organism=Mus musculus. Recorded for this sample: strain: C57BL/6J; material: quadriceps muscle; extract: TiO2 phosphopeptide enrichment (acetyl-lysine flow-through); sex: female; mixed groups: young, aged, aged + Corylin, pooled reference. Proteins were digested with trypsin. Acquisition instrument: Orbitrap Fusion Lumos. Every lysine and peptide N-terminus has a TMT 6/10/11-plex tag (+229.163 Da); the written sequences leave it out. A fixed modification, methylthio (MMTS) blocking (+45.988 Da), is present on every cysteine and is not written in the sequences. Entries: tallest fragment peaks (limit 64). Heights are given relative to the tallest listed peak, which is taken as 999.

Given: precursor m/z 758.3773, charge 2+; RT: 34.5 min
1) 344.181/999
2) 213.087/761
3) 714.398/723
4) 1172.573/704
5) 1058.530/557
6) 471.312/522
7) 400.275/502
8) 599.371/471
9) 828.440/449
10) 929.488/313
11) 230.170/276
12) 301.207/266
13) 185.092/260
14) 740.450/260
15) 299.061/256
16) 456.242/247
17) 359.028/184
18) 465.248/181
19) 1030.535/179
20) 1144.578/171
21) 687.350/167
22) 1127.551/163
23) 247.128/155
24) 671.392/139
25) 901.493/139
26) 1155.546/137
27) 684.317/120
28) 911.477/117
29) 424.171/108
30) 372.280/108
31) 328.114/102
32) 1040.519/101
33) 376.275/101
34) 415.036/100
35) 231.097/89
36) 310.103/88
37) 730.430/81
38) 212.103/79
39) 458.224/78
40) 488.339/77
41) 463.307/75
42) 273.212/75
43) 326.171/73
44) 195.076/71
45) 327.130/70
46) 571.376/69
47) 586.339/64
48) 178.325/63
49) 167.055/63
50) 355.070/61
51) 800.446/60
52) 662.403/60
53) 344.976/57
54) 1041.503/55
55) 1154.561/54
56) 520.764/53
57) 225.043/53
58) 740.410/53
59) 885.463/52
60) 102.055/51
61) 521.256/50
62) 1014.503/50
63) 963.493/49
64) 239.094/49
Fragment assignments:
mz,ion
247.128,y2
344.181,y3
458.224,y4
301.207,b1
400.275,b2
471.312,b3
599.371,b4
714.398,b5
828.440,b6
929.488,b7
1058.530,b8
1172.573,b9
326.171,y3-18
911.477,b7-18
1040.519,b8-18
1041.503,b8-17
1154.561,b9-18
1155.546,b9-17
273.212,a1
372.280,a2
571.376,a4
800.446,a6
901.493,a7
1030.535,a8
1144.578,a9
185.092,int(PD-28)
212.103,int(NP)
213.087,int(PD)
231.097,int(TE)
327.130,int(NPD)
102.055,imm(E)
230.170,whole tag
Best hit: AVAQDNTENPDL (prob. 99%)
Formula: C60[13C]4H103N16[15N]O25
Monoisotopic mass: 1514.7416 Da
Share of listed intensity explained: 72%
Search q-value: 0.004
Protein match: Calsequestrin-1 (Casq1, O09165)
Position in protein: 305-316
Protein's organism: Mus musculus
Neutral mass: 1514.740 Da
Order not fixed by the main ion series: D11-L12